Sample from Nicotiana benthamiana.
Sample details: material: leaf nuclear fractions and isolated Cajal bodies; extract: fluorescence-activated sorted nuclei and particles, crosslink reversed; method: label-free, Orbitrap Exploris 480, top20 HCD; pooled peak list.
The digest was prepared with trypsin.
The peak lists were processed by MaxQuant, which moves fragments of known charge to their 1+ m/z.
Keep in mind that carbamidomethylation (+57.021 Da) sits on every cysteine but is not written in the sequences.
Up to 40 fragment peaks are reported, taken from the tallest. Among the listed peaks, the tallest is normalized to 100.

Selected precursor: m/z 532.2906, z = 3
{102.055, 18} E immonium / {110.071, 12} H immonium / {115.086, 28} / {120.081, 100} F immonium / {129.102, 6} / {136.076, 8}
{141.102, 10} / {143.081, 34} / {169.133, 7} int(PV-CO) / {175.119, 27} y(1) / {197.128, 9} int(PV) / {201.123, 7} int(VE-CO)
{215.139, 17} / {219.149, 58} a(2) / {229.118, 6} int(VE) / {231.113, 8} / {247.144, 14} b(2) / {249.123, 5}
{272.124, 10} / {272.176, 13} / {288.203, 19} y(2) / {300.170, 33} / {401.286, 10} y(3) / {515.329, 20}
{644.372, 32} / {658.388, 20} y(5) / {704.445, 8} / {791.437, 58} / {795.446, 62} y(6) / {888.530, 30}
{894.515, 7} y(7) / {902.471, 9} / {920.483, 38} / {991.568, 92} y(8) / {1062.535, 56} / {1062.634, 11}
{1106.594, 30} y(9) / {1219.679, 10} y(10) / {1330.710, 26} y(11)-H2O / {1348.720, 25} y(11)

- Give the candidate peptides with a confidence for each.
  - FVEIDPVHQEILR - confident

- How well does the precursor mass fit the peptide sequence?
  Expected m/z 532.2911; deviation -1.0 ppm.

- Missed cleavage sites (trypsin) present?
  No site was missed.